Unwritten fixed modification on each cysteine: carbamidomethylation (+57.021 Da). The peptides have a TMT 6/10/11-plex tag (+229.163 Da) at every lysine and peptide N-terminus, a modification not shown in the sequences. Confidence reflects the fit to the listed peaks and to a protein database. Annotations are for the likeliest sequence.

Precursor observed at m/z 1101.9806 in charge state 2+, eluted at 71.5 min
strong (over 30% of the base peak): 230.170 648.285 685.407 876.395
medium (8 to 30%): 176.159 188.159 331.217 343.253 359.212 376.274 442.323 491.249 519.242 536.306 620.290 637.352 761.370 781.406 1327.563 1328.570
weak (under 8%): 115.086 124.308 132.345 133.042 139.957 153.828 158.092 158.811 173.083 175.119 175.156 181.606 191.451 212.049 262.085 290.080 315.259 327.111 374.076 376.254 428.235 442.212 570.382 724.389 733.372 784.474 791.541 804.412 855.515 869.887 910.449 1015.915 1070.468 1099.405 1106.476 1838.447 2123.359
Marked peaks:
  376.274 y(1) +K
  536.306 y(2) +C
  637.352 y(3) +T
  724.389 y(4) +S
  781.406 y(5) +G
  910.449 y(6) +E
  1327.563 y(9) +PCC
  359.212 b(1) +E
  519.242 b(2) +C
  648.285 b(3) +E
  761.370 b(4) +L
  876.395 b(5) +D
  331.217 a(1)
  491.249 a(2)
  620.290 a(3)
  733.372 a(4)
  262.085 int(TC)
  290.080 int(CE)
  133.042 C(cam) immonium
  230.170 whole tag
  1328.570 y(9) 13C
Interpretation: ECELDPCCEGSTCK
Confidence: confident, 99%
Next best: -
Mods: only the fixed ones | Elemental formula: C81[13C]8H145N21[15N]2O33S4 | Precursor mass error: -0.0 ppm | Intensity explained: 67% | Bond coverage: 11 of 13 | Organism: Homo sapiens

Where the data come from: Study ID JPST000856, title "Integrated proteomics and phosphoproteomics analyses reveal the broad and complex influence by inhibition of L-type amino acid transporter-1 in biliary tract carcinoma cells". This one is from Homo sapiens. Sample conditions: strain: KKU-213; material: biliary tract cancer cells; extract: whole proteome. Proteins were digested with trypsin. Acquisition instrument: Q Exactive.